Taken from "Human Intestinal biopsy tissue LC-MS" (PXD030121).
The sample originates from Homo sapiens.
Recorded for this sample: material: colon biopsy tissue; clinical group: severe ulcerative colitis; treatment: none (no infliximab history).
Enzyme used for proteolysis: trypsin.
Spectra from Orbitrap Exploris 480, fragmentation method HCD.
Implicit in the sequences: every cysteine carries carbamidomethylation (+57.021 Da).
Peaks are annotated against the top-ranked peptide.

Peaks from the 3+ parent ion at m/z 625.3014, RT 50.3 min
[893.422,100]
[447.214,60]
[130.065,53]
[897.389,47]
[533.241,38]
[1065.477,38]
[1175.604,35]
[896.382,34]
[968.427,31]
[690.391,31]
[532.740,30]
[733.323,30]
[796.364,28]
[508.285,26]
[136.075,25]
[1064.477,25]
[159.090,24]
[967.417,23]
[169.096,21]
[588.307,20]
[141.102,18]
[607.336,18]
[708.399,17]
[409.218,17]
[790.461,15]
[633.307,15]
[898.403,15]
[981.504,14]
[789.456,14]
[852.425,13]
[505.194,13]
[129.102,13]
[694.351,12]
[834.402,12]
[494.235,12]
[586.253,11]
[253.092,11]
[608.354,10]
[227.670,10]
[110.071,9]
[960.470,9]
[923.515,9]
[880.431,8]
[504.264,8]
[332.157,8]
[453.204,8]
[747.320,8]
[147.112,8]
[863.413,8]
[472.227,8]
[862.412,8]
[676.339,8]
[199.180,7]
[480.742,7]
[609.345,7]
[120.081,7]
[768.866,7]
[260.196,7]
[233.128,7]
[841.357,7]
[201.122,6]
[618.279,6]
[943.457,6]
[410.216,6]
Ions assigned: 147.112 = y1 | 504.264 = y4 | 633.307 = y5 | 796.364 = y6 | 893.422 = y7 | 447.214 = y7^2 | 494.235 = b4 | 694.351 = b6 | 880.431 = b7 | 129.102 = y1-H2O | 676.339 = b6-H2O | 862.412 = b7-H2O | 453.204 = internal-HDLS | 505.194 = internal-PYED | 618.279 = internal-PYEDI | 747.320 = internal-PYEDIE | 110.071 = imm H | 136.075 = imm Y | 159.090 = imm W | 863.413 = b7-H2O+i
Candidates, best first: {"LQHDLSWTPYEDIEK": "98%"}
Modified residues: none | Calculated monoisotopic mass: 1872.8894 Da | Intensity explained: 33% | Backbone bonds with an ion: 8 of 14 | From protein: Uncharacterized protein C1orf50 (C1orf50, Q9BV19) | Residues: 154-168 | Measured neutral mass: 1872.882 Da